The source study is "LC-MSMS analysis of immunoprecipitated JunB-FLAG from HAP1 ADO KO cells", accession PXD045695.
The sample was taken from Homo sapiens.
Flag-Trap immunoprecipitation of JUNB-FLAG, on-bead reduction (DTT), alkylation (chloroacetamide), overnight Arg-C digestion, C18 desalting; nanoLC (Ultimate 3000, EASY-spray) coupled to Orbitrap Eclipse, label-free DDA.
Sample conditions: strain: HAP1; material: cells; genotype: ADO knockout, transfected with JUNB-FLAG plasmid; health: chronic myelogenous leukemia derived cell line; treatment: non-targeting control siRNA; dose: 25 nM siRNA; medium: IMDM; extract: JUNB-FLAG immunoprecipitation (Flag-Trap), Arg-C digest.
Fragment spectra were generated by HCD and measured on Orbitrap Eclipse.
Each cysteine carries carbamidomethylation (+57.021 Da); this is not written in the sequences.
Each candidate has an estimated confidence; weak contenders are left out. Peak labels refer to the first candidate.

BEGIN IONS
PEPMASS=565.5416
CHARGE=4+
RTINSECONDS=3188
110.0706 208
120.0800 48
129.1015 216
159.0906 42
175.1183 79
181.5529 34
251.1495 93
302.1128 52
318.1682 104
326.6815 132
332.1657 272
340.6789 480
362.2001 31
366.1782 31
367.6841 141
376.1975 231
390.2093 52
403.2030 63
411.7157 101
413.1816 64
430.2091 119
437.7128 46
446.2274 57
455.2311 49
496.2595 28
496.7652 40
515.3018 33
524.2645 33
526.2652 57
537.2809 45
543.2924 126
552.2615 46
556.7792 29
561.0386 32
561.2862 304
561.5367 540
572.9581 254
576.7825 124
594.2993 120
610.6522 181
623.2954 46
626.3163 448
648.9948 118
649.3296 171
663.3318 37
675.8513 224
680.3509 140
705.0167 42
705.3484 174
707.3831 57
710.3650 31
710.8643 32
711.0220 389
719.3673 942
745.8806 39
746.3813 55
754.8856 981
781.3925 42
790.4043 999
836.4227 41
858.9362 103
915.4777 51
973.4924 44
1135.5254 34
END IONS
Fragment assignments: 175.1183 y1 +R | 390.2093 y4 +GSA | 537.2809 y5 +F | 594.2993 y6 +G | 707.3831 y7 +L | 836.4227 y8 +E | 496.7652 y9++ +R | 576.7825 y10++ +C | 626.3163 y11++ +V | 675.8513 y12++ +V | 719.3673 y13++ +S | 754.8856 y14++ +A | 790.4043 y15++ +A | 858.9362 y16++ +H | 572.9581 y16+++ | 915.4777 y17++ +L | 610.6522 y17+++ | 648.9948 y18+++ +D | 711.0220 y19+++ +W | 430.2091 b3 +KWD | 543.2924 b4 +L | 680.3509 b5 +H | 340.6789 b5++ | 376.1975 b6++ +A | 411.7157 b7++ +A | 455.2311 b8++ +S | 1135.5254 y10-NH3 | 710.3650 y13-H2O++ | 745.8806 y14-H2O++ | 781.3925 y15-H2O++ | 413.1816 b3-NH3 | 526.2652 b4-NH3 | 332.1657 b5-NH3++ | 367.6841 b6-NH3++ | 403.2030 b7-NH3++ | 446.2274 b8-H2O++ | 561.0386 prec-H2O++++ | 561.2862 prec-NH3++++ | 251.1495 int. LH | 302.1128 int. WD | 366.1782 int. DLH | 110.0706 immonium H | 120.0800 immonium F | 159.0906 immonium W | 561.5367 prec-NH3++++ iso1 | 649.3296 y18+++ iso1 | 710.8643 y13-H2O++ iso1 | 746.3813 y14-H2O++ iso1
Best candidate: KWDLHAASVVCRELGFGSAR (99%)
Calculated monoisotopic mass: 2258.1379 Da | Precursor error: -0.2 ppm | Share of listed intensity explained: 89% | Bonds covered: 17 of 19 | Source protein: Lysyl oxidase homolog 3 (LOXL3, P58215) | Position in protein: 335-354 | Species: Homo sapiens